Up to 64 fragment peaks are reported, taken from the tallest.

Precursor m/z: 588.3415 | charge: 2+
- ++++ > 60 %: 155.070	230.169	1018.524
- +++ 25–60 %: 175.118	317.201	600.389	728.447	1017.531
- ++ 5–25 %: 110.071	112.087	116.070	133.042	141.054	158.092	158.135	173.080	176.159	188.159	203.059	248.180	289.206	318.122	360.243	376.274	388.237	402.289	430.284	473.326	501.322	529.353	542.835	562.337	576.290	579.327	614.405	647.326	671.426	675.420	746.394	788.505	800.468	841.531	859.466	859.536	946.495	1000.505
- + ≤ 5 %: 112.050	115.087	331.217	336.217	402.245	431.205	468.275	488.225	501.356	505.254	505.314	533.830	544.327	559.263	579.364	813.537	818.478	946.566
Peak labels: 230.169 whole tag | 728.447 b6 | 175.118 y1 | 317.201 b1 | 600.389 b4 | 318.122 y2-NH3 | 430.284 b2 | 529.353 b3 | 671.426 b5 | 133.042 imm. C(cam) | 647.326 y6 | 746.394 y7 | 841.531 b7 | 289.206 a1 | 158.092 y1-NH3 | 112.087 imm. R-NH3 | 402.289 a2 | 576.290 y5 | 813.537 a7 | 505.254 y4 | 501.356 a3 | 488.225 y4-NH3 | 431.205 y3-NH3 | 559.263 y5-NH3
Sequence: [+229.1629]-SLVAAGLC[+57.0215]R
Confidence in the match: 99%
Competing matches: none close
Molecular formula: C47[13C]4H91N14[15N]O14S; Calculated mass: 1174.6695 Da; Explained intensity: 48%; Bond coverage: 8 of 8; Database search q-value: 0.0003; Taxon: Nematostella vectensis; Residues whose order the peaks leave open: none

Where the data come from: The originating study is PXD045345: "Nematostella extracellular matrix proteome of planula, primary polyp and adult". The sample derives from Nematostella vectensis. Recorded for this sample: material: decellularized mesoglea (extracellular matrix). Enzyme used for proteolysis: trypsin. For these measurements the instrument was Q Exactive.